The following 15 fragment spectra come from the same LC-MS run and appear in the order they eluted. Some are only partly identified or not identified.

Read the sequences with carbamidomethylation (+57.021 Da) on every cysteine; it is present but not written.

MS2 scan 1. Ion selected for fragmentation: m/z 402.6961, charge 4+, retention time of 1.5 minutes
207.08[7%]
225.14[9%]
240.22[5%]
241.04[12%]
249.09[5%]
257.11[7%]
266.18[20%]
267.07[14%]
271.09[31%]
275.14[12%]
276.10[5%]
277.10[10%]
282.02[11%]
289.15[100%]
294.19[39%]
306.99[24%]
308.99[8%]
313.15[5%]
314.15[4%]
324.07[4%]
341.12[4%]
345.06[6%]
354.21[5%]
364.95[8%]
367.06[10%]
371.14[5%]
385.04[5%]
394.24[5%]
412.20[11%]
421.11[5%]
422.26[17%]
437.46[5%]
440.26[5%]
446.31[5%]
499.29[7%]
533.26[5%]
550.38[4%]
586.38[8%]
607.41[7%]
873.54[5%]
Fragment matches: {"b(2)": 294.19, "a(2)": 266.18, "b(3)": 422.26, "y(2)": 275.14, "y(3)": 412.20, "b(2)-NH3": 277.10, "y(5)": 586.38, "b(5)": 607.41, "y(4)": 499.29, "y(8)++": 437.46, "b(4)-NH3": 533.26, "y(8)": 873.54, "b(4)": 550.38}
Possible peptides:
#1 RHQQGQGDDSSHKK	very strong, 99%

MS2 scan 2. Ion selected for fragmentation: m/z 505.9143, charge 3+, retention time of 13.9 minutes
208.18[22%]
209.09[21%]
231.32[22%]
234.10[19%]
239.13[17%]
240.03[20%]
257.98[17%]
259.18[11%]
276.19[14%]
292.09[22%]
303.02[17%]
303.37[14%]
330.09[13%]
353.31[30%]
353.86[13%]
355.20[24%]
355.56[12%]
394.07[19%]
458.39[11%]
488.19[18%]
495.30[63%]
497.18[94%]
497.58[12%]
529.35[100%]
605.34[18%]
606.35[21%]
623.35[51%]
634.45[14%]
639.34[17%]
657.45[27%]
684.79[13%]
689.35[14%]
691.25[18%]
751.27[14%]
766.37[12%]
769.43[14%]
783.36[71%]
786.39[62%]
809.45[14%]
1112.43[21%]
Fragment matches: {"y(8)-H2O++": 497.18, "y(6)": 783.36, "y(4)": 495.30, "y(5)": 623.35, "y(5)-NH3 or a(5)": 606.35, "y(9)": 1112.43, "y(3)": 394.07, "y(2)": 234.10, "y(5)-H2O": 605.34, "b(2)": 276.19, "b(5)": 634.45, "y(11)++": 684.79}
Possible peptides:
#1 FKKTEVCQTCSK	very strong, 99%

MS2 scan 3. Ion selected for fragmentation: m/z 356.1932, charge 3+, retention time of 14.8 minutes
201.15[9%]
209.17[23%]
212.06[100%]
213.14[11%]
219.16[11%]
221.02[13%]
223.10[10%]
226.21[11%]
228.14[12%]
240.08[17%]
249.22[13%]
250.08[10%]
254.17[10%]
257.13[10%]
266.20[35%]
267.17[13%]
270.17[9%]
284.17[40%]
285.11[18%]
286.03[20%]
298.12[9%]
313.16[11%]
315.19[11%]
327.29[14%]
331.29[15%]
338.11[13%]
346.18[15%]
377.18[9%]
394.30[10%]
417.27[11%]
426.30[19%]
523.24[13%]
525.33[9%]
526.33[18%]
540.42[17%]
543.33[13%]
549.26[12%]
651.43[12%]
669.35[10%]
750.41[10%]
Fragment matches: -
Possible peptides: no reliable match

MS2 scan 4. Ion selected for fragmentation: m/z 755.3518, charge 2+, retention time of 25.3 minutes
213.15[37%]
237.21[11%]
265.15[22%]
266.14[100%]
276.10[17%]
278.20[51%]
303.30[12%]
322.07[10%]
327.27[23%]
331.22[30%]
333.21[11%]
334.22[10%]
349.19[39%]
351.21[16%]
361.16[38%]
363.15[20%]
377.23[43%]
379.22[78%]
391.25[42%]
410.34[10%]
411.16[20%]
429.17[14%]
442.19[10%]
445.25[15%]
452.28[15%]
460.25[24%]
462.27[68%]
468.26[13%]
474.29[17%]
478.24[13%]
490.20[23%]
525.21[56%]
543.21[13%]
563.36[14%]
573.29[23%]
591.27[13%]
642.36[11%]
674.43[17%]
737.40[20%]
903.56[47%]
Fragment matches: -
Possible peptides: none found

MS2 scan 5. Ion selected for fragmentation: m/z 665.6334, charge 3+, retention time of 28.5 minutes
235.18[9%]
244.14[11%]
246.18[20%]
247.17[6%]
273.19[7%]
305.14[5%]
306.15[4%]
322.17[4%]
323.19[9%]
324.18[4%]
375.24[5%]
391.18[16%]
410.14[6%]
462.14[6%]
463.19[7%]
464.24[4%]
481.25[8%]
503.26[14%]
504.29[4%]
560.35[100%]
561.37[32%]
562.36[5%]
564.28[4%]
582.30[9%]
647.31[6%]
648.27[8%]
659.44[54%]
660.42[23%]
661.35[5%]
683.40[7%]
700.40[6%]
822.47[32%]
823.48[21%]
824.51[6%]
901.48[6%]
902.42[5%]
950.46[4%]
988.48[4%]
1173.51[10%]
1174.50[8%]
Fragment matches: -
Possible peptides: no reliable match

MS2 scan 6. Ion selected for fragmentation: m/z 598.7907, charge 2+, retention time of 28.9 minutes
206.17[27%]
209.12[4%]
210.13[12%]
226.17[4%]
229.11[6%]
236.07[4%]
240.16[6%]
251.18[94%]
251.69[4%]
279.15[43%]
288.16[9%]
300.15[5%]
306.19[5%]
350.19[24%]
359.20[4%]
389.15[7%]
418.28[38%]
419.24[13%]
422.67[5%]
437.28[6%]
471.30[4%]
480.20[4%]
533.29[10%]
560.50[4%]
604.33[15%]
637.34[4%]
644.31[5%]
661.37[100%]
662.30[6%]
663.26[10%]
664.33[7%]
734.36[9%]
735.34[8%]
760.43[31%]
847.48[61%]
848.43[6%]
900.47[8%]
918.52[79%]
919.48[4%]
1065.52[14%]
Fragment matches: {"b(8)": 918.52, "b(7)": 847.48, "y(2)": 279.15, "y(3)": 350.19, "b(5)": 604.33, "b(4)": 533.29, "b(8)-H2O": 900.47, "b(7) M+1": 848.43, "b(8) M+1": 919.48}
Possible peptides:
#1 KCPFADQALF	weak, 40%

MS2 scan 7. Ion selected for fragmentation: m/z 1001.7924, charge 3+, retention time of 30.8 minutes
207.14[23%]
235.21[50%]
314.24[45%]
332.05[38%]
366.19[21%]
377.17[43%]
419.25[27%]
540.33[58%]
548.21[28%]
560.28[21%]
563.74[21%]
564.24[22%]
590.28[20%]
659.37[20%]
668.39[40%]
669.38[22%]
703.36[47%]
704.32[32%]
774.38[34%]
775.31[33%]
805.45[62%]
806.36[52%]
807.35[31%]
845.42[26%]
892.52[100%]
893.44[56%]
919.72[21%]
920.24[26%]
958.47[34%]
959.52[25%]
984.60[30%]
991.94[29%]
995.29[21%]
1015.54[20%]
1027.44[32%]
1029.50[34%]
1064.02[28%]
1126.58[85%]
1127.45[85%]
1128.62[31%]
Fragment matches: {"y(7)": 892.52, "y(20)++": 1127.45, "y(9)": 1126.58, "y(6)": 805.45, "y(4)": 540.33, "y(7) M+1": 893.44, "y(3)": 377.17, "y(5)": 668.39, "b(9)": 958.47, "y(8)": 1029.50, "y(5) M+1": 669.38, "y(9)++": 563.74, "y(17)+++": 659.37}
Possible peptides:
#1 LAPSFSFHAAGLQM[Oxidation]AGQM[Oxidation]PHSHQYSDR	strong, 90%

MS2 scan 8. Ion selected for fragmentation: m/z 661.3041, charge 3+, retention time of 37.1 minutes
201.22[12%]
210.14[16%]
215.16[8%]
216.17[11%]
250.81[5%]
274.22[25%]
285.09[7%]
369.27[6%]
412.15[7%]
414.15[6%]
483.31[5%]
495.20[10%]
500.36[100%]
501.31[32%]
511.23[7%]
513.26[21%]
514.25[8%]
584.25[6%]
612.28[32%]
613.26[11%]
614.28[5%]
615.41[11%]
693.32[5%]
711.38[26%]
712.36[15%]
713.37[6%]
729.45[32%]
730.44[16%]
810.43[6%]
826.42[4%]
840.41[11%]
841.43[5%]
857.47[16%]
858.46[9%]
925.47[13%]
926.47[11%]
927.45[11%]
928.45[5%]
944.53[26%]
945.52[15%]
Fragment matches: -
Possible peptides: none found

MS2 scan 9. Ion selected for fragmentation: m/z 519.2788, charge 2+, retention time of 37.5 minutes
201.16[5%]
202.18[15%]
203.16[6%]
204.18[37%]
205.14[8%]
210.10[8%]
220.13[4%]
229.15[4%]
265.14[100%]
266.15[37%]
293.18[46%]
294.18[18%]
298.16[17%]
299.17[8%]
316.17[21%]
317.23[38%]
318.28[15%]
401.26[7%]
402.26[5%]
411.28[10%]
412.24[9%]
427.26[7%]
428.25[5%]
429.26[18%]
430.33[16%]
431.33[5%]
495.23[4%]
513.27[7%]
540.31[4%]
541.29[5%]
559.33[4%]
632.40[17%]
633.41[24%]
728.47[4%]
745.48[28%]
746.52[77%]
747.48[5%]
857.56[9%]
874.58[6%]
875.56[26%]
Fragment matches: {"a(2)": 265.14, "b(2)": 293.18, "y(3)": 317.23, "y(2)": 204.18, "y(7)": 745.48, "y(6)": 632.40, "y(4)": 430.33, "y(8)-NH3": 857.56, "y(8)": 874.58, "y(4) M+1": 431.33, "y(7)-NH3": 728.47}
Possible peptides:
#1 YEIDSLIGK	strong, 90%

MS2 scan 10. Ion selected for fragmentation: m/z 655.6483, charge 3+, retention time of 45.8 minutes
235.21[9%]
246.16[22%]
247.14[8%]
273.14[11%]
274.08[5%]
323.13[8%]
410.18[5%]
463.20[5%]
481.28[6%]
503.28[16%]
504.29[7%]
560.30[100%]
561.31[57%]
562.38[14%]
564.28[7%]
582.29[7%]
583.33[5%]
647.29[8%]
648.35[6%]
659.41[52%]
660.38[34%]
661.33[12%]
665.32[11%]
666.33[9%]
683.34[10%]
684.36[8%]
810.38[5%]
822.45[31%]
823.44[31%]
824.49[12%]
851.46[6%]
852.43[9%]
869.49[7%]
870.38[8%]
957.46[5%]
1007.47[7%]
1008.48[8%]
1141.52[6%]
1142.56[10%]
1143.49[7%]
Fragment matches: -
Possible peptides: no confident match

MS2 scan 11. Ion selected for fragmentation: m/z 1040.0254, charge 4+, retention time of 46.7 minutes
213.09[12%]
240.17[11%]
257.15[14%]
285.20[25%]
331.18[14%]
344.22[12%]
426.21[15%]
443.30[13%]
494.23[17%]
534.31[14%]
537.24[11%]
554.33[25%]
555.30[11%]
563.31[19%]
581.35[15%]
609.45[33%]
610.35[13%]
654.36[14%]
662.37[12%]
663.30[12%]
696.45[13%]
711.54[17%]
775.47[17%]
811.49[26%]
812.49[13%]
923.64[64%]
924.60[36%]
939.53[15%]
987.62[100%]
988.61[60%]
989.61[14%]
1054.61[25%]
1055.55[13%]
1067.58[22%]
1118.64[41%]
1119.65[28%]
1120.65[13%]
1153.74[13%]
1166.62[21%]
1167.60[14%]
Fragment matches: {"y(8)": 987.62, "y(8) M+1": 988.61, "y(9)": 1118.64, "b(5)": 609.45, "y(9) M+1": 1119.65, "b(7)": 811.49, "b(2)": 285.20, "b(9)": 1067.58, "b(10)": 1166.62, "y(4)": 563.31, "y(6)": 775.47, "y(8)++": 494.23, "b(8)": 939.53, "a(2)": 257.15, "b(9)++": 534.31, "b(10) M+1": 1167.60, "b(5) M+1": 610.35, "b(7) M+1": 812.49, "b(6)": 696.45, "y(5)": 662.37}
Possible peptides:
#1 RQPNISDQQVSALSYSDQIQQPLTNQVMPDIVM[Oxidation]LQR	strong, 90%

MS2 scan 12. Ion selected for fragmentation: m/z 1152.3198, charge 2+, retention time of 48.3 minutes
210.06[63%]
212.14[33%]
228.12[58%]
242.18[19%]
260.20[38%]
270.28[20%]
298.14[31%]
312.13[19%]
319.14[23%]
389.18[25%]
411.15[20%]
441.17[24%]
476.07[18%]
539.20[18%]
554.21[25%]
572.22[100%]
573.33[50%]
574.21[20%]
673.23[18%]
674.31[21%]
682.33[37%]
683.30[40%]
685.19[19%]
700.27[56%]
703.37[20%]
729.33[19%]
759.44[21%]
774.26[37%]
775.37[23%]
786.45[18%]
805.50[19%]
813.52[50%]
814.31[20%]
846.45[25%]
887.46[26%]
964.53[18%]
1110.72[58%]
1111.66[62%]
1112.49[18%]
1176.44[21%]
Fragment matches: -
Possible peptides: none found

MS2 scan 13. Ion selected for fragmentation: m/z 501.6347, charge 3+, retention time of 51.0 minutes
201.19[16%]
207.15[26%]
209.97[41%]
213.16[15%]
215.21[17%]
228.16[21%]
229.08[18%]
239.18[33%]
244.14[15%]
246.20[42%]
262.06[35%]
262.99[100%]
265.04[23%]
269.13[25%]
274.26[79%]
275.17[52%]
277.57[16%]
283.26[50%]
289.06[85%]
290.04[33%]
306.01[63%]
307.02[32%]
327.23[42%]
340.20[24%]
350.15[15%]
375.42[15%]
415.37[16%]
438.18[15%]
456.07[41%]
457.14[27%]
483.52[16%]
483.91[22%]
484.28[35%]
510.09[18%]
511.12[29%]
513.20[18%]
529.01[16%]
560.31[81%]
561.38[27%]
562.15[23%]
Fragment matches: -
Possible peptides: unassigned

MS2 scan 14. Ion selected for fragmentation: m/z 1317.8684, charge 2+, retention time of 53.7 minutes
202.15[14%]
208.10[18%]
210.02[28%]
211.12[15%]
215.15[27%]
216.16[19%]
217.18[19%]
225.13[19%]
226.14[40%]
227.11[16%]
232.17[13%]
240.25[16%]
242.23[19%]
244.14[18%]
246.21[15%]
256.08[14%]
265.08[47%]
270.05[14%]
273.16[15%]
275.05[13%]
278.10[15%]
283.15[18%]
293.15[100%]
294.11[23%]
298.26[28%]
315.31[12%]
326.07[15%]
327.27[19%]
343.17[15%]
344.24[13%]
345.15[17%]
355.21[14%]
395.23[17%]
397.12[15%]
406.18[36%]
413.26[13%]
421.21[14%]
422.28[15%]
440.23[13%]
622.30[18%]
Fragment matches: -
Possible peptides: no confident match

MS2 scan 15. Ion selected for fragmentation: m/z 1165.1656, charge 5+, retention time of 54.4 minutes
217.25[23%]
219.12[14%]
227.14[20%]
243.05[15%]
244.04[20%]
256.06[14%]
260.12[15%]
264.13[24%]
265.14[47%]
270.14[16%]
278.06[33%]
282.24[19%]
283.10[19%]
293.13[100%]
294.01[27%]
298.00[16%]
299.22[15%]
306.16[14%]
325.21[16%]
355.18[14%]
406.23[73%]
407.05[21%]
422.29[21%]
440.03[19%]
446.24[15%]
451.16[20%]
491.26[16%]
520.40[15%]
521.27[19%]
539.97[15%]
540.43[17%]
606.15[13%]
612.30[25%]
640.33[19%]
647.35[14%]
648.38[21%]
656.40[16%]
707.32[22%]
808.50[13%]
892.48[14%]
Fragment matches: -
Possible peptides: not identified

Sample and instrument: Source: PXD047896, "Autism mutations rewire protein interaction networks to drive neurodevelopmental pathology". The sample is from Homo sapiens. Sample conditions: method: Orbitrap Fusion Lumos, label-free. The proteins were cleaved with trypsin. The data were collected using HCD fragmentation. Expect fragment mass errors of up to 0.5 m/z.